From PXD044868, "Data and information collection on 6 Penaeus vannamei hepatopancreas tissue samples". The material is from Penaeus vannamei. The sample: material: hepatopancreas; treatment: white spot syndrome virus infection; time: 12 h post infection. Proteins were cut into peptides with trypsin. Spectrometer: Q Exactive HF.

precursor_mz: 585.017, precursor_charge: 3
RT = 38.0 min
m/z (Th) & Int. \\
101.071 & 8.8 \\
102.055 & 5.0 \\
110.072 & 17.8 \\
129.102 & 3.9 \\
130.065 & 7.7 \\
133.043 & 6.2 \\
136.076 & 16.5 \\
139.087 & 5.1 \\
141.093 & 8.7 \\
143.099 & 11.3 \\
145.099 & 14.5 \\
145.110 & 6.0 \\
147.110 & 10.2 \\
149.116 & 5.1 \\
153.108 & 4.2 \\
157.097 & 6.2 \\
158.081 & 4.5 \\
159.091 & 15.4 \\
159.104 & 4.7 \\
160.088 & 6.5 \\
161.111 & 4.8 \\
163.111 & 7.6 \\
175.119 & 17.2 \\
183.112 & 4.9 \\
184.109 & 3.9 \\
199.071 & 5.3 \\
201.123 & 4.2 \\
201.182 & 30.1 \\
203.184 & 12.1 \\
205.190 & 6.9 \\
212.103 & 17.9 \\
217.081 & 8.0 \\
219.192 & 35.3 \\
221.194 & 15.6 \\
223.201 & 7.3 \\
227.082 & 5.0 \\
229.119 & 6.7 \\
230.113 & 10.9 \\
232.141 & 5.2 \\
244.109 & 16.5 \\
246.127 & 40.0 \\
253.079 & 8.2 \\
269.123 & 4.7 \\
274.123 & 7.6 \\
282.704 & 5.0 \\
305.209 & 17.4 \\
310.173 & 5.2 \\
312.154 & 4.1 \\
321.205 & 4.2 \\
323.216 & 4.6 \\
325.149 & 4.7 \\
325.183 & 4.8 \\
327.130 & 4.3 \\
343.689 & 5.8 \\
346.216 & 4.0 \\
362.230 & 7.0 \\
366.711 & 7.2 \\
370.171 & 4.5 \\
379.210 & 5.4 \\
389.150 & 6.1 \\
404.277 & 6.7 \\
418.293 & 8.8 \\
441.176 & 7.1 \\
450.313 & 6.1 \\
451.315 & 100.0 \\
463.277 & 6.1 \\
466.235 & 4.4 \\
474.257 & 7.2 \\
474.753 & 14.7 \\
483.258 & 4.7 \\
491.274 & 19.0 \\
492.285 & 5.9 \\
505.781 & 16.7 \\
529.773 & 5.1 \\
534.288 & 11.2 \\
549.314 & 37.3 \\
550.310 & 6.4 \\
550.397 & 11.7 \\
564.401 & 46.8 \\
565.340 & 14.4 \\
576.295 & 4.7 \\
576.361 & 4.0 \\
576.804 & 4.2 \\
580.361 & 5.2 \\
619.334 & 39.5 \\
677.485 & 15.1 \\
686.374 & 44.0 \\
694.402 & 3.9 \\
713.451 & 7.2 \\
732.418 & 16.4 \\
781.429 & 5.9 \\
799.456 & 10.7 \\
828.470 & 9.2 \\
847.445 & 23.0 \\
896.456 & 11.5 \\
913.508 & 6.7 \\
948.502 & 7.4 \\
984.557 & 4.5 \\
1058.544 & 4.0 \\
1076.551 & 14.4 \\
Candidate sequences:
1) (itraq8)-GEQLDTQLLK(itraq8) | 0.99
Modified residues: an iTRAQ 8-plex tag on the N-terminus and an iTRAQ 8-plex tag on K10
Theoretical neutral mass: 1752.0243 Da
Intensity explained: 29%
Backbone bonds with an ion: 8 of 9
Protein match: Putative acetylcholine receptor subunit alpha-type acr-16-like (C7M84_024377, A0A3R7QXW0)
Measured neutral mass: 1752.029 Da
Fragment ions:
| m/z | ion |
|---|---|
| 451.315 | y1 |
| 564.401 | y2 |
| 619.334 | b3 |
| 847.445 | b5 |
| 491.274 | b2 |
| 305.209 | whole tag |
| 732.418 | b4 |
| 677.485 | y3 |
| 1076.551 | b7 |
| 101.071 | imm. Q |
| 362.230 | b1 |
| 463.277 | a2 |
| 282.704 | y2++ |
| 102.055 | imm. E |
| 1058.544 | b7-H2O |